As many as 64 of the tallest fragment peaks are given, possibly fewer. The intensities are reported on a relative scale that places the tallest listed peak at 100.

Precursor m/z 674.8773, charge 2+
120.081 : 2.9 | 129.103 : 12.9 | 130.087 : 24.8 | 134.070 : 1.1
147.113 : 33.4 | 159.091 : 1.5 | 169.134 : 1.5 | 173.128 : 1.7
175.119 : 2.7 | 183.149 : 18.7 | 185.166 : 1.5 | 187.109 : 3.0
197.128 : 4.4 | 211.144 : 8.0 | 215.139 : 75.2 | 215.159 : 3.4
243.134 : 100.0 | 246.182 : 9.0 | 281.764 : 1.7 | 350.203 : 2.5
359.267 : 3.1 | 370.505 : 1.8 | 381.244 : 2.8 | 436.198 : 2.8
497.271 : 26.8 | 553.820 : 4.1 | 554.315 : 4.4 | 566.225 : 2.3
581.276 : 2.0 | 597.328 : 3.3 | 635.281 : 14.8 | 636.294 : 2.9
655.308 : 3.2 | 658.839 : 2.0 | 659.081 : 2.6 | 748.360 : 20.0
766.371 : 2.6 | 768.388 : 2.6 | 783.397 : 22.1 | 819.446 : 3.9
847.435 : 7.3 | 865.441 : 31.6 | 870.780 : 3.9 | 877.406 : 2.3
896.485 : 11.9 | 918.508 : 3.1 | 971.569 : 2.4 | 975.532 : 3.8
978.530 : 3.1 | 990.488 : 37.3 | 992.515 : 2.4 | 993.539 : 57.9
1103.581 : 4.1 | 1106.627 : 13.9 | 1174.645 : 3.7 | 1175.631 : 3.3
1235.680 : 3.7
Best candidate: IELPLWTDIVK, carrying a sodium ion in place of a proton (+21.982 Da) at an undetermined site
Confidence: 90%
Peak identities: 129.103 y(1)-H2O; 130.087 y(1)-NH3; 147.113 y(1); 159.091 immonium W; 183.149 int. LP-CO; 211.144 int. LP; 215.139 a(2); 243.134 b(2); 246.182 y(2); 359.267 y(3); 497.271 y(8)^2+; 553.820 y(9)^2+; 597.328 y(5); 635.281 int. PLWTD(na); 766.371 y(6)-NH3; 783.397 y(6); 896.485 y(7); 975.532 y(8)-H2O; 990.488 b(8); 993.539 y(8); 1103.581 b(9); 1106.627 y(9); 1235.680 y(10)

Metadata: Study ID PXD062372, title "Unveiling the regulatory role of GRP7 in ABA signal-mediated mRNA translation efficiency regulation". Organism(s): Arabidopsis thaliana. Recorded for this sample: material: seedlings, 3 days old; strain: Col-0; genotype: pACTIN2::FLAG-eL18y transgenic; extract: anti-FLAG immunoprecipitate; method: in-gel digest, nanoLC-MS/MS Q Exactive. Protease: trypsin. Ion dissociation was performed by HCD.